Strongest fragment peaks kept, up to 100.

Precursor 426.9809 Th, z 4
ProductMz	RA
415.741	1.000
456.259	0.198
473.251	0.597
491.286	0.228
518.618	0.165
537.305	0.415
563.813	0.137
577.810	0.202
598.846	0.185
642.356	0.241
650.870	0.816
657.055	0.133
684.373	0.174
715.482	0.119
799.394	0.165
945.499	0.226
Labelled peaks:
y7^2+ 415.741
y8 945.499
y8^2+ 473.251
y9^2+ 537.305
y11^2+ 650.870
y11-NH3^2+ 642.356
internal ARVE 456.259
Match: SM[+15.9949]GINLKDARVEVEK [highly likely]
Chemical formula: C71H125N21O25S; Mass error: +4.0 ppm; Intensity explained: 70%; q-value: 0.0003; Precursor neutral mass: 1703.894 Da; Order not shown by the fragments: S1-I4, N5-L6, A9-K15

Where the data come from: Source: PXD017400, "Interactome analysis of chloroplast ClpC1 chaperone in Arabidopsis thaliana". Species sampled: Arabidopsis thaliana. The sample: material: rosette leaf, StrepTactin affinity eluate. Enzyme: trypsin. Instrument: Q Exactive.